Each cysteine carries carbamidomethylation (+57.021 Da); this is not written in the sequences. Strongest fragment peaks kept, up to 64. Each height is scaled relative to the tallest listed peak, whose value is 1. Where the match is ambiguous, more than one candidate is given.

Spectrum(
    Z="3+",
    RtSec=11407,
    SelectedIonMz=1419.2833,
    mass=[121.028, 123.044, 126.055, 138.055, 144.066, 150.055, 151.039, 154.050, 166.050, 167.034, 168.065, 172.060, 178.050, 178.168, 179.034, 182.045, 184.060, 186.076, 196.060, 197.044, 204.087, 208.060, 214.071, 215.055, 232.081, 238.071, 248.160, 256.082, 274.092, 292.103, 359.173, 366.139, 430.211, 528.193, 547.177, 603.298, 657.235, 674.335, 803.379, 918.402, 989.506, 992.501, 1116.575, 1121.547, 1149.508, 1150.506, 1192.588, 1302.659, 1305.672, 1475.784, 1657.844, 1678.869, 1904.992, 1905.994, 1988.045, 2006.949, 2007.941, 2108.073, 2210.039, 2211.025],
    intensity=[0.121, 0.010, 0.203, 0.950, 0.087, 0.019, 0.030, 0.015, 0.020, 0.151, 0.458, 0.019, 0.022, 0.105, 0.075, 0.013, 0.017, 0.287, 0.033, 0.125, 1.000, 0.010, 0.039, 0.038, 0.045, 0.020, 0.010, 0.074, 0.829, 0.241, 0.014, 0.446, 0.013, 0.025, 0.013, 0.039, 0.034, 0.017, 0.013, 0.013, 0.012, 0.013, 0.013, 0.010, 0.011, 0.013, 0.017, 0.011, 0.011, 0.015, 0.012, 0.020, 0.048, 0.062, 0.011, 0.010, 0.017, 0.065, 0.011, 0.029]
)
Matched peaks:
y2 +TK 248.160
y8 989.506
y12 1475.784
b3 +LMN 359.173
b4 +A 430.211
b10 1116.575
b11 +W 1302.659
b14 +QNI 1657.844
HexNAc fragment oxonium 138.055
HexNAc fragment oxonium 144.066
HexNAc-2H2O oxonium 168.065
HexNAc-H2O oxonium 186.076
HexNAc oxonium 204.087
HexHexNAc oxonium 366.139
Hex2HexNAc oxonium 528.193
Y0 1904.992
Y1 2108.073
Y0 13C 1905.994
Peptide matches: {"LMNAPLYLAEWQNITK plus an N-glycan near 2351 Da; its composition is open": "90%"}
Measured neutral mass: 4254.828 Da

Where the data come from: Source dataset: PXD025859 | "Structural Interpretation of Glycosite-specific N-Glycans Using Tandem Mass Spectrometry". Recorded for this sample: organism: Mus musculus; material: brain; treatment: untreated; extract: C18 desalting, MAX then HILIC glycopeptide enrichment. The proteins had been digested by trypsin. Fragmentation: HCD; instrument: Orbitrap Fusion Lumos.